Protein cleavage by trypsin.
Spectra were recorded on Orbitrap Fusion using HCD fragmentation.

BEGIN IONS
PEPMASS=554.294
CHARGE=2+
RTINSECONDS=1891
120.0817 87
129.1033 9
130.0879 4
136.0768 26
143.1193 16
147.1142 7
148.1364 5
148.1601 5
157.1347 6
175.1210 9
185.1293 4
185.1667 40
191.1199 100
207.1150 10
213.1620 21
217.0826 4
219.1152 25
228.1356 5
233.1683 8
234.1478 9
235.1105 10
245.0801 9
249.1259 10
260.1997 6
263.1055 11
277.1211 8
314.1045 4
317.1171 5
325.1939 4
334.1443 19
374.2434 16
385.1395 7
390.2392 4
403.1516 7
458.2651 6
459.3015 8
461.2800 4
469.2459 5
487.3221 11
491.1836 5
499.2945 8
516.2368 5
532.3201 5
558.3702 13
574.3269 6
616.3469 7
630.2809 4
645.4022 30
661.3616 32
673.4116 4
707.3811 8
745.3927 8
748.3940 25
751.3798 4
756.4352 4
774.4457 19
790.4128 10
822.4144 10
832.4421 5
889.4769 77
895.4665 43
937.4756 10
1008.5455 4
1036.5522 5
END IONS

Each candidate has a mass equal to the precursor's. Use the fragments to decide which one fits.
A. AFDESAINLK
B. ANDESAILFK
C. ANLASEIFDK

(A)

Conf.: 99%
Labelled peaks:
- 120.0817: F immonium
- 129.1033: y1-H2O
- 130.0879: y1-NH3
- 147.1142: y1
- 157.1347: int. AI-CO
- 185.1293: int. AI
- 191.1199: a2
- 217.0826: int. ES
- 219.1152: b2
- 228.1356: int. IN
- 235.1105: int. FD-CO
- 245.0801: int. DE
- 260.1997: y2
- 263.1055: int. FD
- 334.1443: b3
- 374.2434: y3
- 403.1516: int. DESA
- 487.3221: y4
- 558.3702: y5
- 645.4022: y6
- 756.4352: y7-H2O
- 774.4457: y7
- 889.4769: y8
- 1036.5522: y9